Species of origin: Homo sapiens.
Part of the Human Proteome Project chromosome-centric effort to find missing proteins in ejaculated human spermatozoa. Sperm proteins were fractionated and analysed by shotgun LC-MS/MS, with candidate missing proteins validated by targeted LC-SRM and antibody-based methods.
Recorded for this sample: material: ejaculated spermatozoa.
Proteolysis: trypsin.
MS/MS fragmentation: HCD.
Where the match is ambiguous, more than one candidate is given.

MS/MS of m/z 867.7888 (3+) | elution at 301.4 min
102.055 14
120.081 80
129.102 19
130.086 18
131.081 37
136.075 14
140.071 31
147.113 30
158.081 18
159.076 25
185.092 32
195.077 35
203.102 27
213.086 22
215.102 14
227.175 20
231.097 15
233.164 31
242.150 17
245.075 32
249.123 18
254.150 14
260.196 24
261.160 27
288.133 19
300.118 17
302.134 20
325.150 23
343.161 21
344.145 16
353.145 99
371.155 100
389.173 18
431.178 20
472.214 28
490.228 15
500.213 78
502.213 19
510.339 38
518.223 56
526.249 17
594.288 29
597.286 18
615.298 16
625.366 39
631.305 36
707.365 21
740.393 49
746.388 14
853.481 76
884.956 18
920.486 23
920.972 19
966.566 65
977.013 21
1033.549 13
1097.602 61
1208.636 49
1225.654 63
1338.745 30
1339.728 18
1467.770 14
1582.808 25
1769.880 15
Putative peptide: ETGTFILASVDEIQMLLDDHIIK
Confidence: 99%
Mods: none
Elemental formula: C116H189N27O38S
Organism: Homo sapiens
Measured neutral mass: 2600.345 Da
Explained peaks:
102.055 14 a1
120.081 80 Imm-F
129.102 19 y1-H2O
130.086 18 y1-NH3
131.081 37 TG-CO internal
136.075 14 unassigned
140.071 31 unassigned
147.113 30 y1
158.081 18 unassigned
159.076 25 TG internal
185.092 32 unassigned
195.077 35 unassigned
203.102 27 a2
213.086 22 b2-H2O
215.102 14 VD internal
227.175 20 IL internal
231.097 15 b2
233.164 31 FI-CO internal
242.150 17 IQ internal
245.075 32 DE internal
249.123 18 TF internal
254.150 14 unassigned
260.196 24 y2
261.160 27 FI internal
288.133 19 unassigned
300.118 17 unassigned
302.134 20 SVD internal
325.150 23 unassigned
343.161 21 unassigned
344.145 16 VDE internal
353.145 99 unassigned
371.155 100 b4-H2O
389.173 18 b4
431.178 20 SVDE internal
472.214 28 unassigned
490.228 15 unassigned
500.213 78 unassigned
502.213 19 unassigned
510.339 38 y4
518.223 56 b5-H2O
526.249 17 unassigned
594.288 29 unassigned
597.286 18 unassigned
615.298 16 unassigned
625.366 39 y5
631.305 36 b6-H2O
707.365 21 unassigned
740.393 49 y6
746.388 14 unassigned
853.481 76 y7
884.956 18 y15++
920.486 23 b9
920.972 19 unassigned
966.566 65 y8
977.013 21 y17++
1033.549 13 y18++
1097.602 61 y9
1208.636 49 y10-NH3
1225.654 63 y10
1338.745 30 y11
1339.728 18 unassigned
1467.770 14 y12
1582.808 25 y13
1769.880 15 unassigned